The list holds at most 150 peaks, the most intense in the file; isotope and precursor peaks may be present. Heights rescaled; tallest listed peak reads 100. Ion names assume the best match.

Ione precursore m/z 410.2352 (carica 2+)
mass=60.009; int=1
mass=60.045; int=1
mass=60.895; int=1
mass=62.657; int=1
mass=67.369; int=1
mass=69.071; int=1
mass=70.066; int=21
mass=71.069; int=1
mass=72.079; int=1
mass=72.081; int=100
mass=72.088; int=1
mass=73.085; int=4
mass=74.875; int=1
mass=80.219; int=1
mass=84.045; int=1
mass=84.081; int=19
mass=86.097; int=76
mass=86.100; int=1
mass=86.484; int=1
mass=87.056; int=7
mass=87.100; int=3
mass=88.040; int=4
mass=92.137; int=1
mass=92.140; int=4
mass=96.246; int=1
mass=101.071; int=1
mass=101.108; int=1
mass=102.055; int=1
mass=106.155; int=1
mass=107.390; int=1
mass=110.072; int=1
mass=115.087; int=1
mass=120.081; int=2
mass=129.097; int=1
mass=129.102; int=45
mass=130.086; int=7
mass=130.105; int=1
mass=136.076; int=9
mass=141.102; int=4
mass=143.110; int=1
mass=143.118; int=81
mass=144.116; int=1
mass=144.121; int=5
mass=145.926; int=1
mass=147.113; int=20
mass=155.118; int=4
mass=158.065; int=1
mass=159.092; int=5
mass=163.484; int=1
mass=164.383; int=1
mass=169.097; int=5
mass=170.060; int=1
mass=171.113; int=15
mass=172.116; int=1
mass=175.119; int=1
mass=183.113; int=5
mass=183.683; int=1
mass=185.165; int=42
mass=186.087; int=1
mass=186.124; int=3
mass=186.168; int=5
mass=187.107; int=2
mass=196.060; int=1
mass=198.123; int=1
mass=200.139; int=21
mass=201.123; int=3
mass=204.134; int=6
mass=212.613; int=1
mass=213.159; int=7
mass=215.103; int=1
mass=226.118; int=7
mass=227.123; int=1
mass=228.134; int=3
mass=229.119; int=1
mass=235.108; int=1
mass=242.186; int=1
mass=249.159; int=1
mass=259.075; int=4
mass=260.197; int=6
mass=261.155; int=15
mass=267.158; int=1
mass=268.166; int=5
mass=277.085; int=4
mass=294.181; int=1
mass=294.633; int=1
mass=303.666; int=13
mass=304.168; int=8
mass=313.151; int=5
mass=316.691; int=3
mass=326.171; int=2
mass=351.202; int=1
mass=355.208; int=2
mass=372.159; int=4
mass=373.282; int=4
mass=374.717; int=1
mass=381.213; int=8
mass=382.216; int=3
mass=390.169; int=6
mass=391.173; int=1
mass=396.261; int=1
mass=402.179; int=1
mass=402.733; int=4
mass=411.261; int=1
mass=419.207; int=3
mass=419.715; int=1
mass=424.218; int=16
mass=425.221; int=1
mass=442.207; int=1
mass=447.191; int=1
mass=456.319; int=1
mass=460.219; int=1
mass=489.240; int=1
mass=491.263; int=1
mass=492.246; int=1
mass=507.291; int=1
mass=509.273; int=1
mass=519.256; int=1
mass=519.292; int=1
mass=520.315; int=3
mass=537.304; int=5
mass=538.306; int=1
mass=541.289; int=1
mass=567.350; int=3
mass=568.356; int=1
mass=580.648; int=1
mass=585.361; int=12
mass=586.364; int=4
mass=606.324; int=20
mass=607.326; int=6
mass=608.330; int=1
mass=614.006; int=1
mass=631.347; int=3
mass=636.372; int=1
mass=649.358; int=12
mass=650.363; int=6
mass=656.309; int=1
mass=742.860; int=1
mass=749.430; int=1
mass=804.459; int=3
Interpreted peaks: y1 (147.113), y2 (260.197), y3 (373.282), y4 (520.315), y5 (649.358), y6(2+) (374.717), b2 (171.113), b4 (447.191), y1-H2O (129.102), y1-NH3 (130.086), y2-H2O (242.186), y4-CH4SO (456.319), y5-CH4SO (585.361), y5-H2O (631.347), a2 (143.118), VE-CO internal (201.123), VE internal (229.119), EM(+15.99)-H2O internal (259.075), EM(+15.99) internal (277.085), EM(+15.99)L-H2O internal (372.159), EM(+15.99)L internal (390.169), VEM(+15.99)L internal (489.240), Imm-V (72.081), Imm-E-H2O (84.045), Imm-K-NH3 (84.081), Imm-L/I (86.097), Imm-K (101.108), Imm-E (102.055), Imm-V 13C (73.085), y1-H2O 13C (130.105), a2 13C (144.121), b2 13C (172.116), EM(+15.99)L internal 13C (391.173), y5-CH4SO 13C (586.364), y5 13C (650.363)
Assignment: AVEM(+15.99)LLK
Match confidence: secure
PTMs: oxidation on M4 | Chemical formula: C36H66N8O11S | Share of listed intensity explained: 57% | Bonds covered: 6 of 6 | Protein's organism: Tepidimicrobium xylanilyticum | Observed mass: 818.456 Da | Residues whose order the peaks leave open: none

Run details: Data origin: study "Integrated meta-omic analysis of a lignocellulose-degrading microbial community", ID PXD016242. The sample was digested using trypsin. Acquired on Q Exactive with HCD.